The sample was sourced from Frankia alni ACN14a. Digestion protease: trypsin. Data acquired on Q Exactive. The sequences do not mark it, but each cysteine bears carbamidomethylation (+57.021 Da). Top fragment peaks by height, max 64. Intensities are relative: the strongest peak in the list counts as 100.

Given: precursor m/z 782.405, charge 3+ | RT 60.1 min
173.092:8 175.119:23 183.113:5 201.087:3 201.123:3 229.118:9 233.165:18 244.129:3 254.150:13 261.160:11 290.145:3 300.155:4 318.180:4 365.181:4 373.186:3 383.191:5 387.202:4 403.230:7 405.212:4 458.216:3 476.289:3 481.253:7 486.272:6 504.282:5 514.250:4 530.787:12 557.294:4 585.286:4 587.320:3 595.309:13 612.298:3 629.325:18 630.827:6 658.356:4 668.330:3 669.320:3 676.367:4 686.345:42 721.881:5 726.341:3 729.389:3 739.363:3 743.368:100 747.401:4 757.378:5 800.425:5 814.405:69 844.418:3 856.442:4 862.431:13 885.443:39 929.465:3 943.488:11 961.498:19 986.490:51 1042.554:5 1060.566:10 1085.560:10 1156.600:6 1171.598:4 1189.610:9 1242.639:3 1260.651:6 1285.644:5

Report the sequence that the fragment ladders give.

The precursor ion at m/z 782.405 carries charge 3+, so its neutral mass is 2344.193 Da.

Starting from water plus a proton (19.018), the y series reads from the C-terminus:
y1 175.119: +156.101 = R
y2 290.145: +115.026 = D
y3 403.230: +113.085 = L/I
y5 629.325: +226.095 = a gap that could be E + P
y6 686.345: +57.020 = G
y7 743.368: +57.023 = G
y8 814.405: +71.037 = A
y9 885.443: +71.038 = A
y10 986.490: +101.047 = T
y11 1085.560: +99.070 = V
y12 1156.600: +71.040 = A
y13 1285.644: +129.044 = E
Subtract the last y ion from the whole peptide (MH+): 1059.56 = an unassigned stretch

In the b series, reading runs from the N-terminus and begins at a proton (1.007):
b2 261.160: +260.153 = a gap that could be F + L/I
b3 318.180: +57.020 = G
b4 405.212: +87.032 = S
b5 504.282: +99.070 = V
b7 676.367: +172.085 = a gap that could be A + T
b8 747.401: +71.034 = A
b9 862.431: +115.030 = D
b10 961.498: +99.067 = V
b11 1060.566: +99.068 = V
b12 1189.610: +129.044 = E
b13 1260.651: +71.041 = A

These steps get as far as <260.153>GSV<172.085>ADVVEAVTAAGG<226.095>LDR, leaving the gaps open. Each L may be isoleucine.

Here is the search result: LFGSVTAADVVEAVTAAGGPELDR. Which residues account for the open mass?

LF weighs 260.152, for the gap of 260.153.
TA weighs 172.085, for the gap of 172.085.
PE weighs 226.095, for the gap of 226.095.
Whole peptide: calculated 2344.191 Da, measured 2344.193.

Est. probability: 0.99
Annotated peaks:
int(TA): 173.092
y1: 175.119
int(VT-H2O): 183.113
int(EA): 201.087
int(VT): 201.123
int(VE): 229.118
a2: 233.165
int(GSV): 244.129
b2: 261.160
y2: 290.145
int(VEA): 300.155
b3: 318.180
b4-H2O: 387.202
y3: 403.230
b4: 405.212
a5: 476.289
b5-H2O: 486.272
b5: 504.282
b6-H2O: 587.320
y5-NH3: 612.298
y5: 629.325
b7-H2O: 658.356
y6-H2O: 668.330
y6-NH3: 669.320
b7: 676.367
y6: 686.345
y7-NH3: 726.341
b8-H2O: 729.389
y7: 743.368
b8: 747.401
y8: 814.405
b9-H2O: 844.418
b9: 862.431
y9: 885.443
b10-H2O: 943.488
b10: 961.498
y10: 986.490
b11-H2O: 1042.554
b11: 1060.566
y11: 1085.560
y12: 1156.600
b12-H2O: 1171.598
b12: 1189.610
b13-H2O: 1242.639
b13: 1260.651
y13: 1285.644